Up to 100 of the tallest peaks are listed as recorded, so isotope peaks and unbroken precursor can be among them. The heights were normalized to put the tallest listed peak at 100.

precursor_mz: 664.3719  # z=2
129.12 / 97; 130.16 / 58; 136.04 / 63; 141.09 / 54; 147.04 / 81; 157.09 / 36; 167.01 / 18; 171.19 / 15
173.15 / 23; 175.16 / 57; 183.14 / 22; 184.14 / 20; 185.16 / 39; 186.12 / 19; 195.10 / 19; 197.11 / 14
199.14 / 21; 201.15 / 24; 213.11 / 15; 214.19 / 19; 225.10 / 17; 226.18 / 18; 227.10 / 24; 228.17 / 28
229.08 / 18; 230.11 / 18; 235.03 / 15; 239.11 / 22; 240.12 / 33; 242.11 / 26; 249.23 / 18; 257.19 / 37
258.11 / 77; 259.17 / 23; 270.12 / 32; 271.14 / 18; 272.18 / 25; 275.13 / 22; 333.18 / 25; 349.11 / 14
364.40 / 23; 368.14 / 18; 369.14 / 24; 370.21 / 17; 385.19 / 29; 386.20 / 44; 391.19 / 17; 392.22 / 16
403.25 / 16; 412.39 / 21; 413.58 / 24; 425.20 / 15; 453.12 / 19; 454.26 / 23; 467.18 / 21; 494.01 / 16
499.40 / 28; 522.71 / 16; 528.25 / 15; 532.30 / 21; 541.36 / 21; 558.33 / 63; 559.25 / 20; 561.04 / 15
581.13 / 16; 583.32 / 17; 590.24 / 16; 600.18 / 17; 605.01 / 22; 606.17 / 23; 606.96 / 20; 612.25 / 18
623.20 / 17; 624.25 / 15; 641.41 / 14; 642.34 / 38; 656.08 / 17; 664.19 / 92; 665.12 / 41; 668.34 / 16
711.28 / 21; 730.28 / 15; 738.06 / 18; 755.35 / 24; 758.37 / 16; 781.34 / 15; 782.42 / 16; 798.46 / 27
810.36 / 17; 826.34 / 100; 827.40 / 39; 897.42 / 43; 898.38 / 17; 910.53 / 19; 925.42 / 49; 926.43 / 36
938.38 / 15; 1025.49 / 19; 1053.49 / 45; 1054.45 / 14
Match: DLRQELAVQQK
Estimated probability: 0.90
Other possibilities: QGLLEK(ac)DAQRK, 0.05
Chemical formula: C56H98N18O19
Calculated monoisotopic mass: 1326.7256 Da
Precursor error: +2.8 ppm
Matched intensity: 25%
Backbone bonds with an ion: 8 of 10
Precursor neutral mass: 1326.729 Da
Assignments (best match): y_1 at 147.04, y_2 at 275.13, y_3 at 403.25, b_2 at 229.08, b_3 at 385.19, b_5 at 642.34, b_6 at 755.35, b_7 at 826.34, b_8 at 925.42, b_9 at 1053.49, y_1-H2O at 129.12, y_2-H2O at 257.19, b_3-NH3 at 368.14, a_2 at 201.15, b_7 M+1 at 827.40, b_8 M+1 at 926.43, b_9 M+1 at 1054.45

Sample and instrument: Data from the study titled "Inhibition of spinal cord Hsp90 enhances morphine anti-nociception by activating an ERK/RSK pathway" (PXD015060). Species sampled: Mus musculus. Experimental condition: material: spinal cord lysate; extract: SDS-PAGE gel slice, in-gel trypsin digest. Data were collected on Orbitrap Fusion Lumos. The fragment scans are low resolution (about ±0.5 m/z).